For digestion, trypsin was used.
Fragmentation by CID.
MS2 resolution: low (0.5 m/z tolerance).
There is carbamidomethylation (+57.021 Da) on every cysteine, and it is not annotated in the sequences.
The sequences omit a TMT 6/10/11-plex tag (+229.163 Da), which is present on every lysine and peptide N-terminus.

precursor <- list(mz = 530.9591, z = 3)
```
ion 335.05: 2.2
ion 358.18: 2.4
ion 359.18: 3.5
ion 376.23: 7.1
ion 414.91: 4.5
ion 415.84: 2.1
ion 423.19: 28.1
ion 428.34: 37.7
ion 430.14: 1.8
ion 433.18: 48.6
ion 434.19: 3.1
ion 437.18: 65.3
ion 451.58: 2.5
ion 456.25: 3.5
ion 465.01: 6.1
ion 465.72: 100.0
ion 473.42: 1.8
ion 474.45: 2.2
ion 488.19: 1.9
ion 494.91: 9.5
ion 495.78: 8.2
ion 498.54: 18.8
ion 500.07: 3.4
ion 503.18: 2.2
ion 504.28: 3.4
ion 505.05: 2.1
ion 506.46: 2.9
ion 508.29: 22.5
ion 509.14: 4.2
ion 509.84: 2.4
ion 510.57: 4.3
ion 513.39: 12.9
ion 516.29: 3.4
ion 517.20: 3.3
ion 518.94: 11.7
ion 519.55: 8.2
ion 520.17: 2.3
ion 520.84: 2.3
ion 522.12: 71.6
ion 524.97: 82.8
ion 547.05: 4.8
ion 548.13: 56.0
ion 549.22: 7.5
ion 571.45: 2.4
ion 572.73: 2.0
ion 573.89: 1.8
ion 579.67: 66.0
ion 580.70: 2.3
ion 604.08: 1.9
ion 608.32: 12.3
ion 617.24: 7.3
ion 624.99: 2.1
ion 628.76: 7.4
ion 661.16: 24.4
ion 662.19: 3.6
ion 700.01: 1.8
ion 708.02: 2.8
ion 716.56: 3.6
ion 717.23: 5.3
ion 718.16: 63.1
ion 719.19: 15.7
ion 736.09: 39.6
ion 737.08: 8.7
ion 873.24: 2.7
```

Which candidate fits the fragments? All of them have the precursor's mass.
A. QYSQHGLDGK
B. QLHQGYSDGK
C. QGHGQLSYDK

A - QYSQHGLDGK.

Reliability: firm, 99%
Fragment ions: 376.23 is y1; 428.34 is y6^2; 433.18 is y2; 434.19 is y2 13C; 437.18 is b5^2; 465.72 is b6^2; 522.12 is b7^2; 524.97 is prec-H2O^3; 548.13 is y3; 549.22 is y3 13C; 579.67 is b8^2; 617.24 is y9^2; 661.16 is y4; 662.19 is y4 13C; 718.16 is y5; 736.09 is b4; 737.08 is b4 13C; 873.24 is b5